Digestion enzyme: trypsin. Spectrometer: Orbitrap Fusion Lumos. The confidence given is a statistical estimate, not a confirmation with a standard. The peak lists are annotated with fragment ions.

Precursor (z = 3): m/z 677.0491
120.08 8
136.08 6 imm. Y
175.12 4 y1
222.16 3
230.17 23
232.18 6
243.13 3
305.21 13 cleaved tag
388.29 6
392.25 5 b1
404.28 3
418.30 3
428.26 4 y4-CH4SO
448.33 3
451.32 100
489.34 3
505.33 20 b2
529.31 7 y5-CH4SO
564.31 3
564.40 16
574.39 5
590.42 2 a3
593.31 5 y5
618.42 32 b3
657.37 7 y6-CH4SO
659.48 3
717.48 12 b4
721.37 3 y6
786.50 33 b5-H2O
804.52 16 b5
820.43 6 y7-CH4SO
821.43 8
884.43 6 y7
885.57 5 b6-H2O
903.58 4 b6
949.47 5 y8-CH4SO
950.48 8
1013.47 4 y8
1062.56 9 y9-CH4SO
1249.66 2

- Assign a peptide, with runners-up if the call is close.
  [TMTpro]-SLLVSVLEYQTAVM[Oxidation]R
Reliability: 99%

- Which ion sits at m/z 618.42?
  m/z 618.42 represents b3, namely the first 3 residues (SLL), charge 1+.